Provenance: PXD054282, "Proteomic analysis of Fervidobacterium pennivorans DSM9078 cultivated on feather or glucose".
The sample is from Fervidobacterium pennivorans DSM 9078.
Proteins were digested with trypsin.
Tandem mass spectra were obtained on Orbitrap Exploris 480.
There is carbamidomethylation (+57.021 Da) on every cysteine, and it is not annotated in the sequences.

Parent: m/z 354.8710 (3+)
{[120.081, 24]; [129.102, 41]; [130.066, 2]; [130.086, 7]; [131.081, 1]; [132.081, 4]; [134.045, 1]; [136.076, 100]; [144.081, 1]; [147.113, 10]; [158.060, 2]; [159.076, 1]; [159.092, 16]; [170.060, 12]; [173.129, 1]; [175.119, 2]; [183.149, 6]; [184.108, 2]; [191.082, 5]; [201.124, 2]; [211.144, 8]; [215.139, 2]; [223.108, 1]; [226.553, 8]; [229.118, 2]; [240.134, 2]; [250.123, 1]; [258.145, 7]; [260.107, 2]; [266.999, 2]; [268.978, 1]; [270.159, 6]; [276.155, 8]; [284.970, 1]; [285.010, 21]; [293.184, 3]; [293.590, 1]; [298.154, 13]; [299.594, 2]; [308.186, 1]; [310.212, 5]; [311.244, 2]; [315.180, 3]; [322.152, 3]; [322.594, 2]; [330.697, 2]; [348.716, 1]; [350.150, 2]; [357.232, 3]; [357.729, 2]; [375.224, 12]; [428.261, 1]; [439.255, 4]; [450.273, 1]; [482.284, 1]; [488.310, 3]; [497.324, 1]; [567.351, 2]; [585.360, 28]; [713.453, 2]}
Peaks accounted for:
136.076 immonium Y
129.102 y1-H2O
585.360 y5
159.092 immonium W
375.224 y3
147.113 y1
276.155 y2
211.144 PI internal
258.145 y2-H2O
130.086 y1-NH3
183.149 PI-CO internal
310.212 PIV internal
439.255 PIVE internal
322.152 a2
357.232 y6++
315.180 WK internal
293.184 y5++
488.310 y4
713.453 y6
130.066 y2-NH3++
567.351 y5-H2O
229.118 VE internal
350.150 b2
201.124 VE-CO internal
348.716 y6-NH3++
450.273 y7++
Top hit: YWKPIVEK
Assignment confidence: 0.99
Formula: C53H79N11O12 | Precursor error: +0.2 ppm | Bond coverage: 7 of 7 | Protein match: ABC-type dipeptide transport system, periplasmic component (Ferpe_1462, H9UDD8) | Position in protein: 167-174 | Protein's organism: Fervidobacterium pennivorans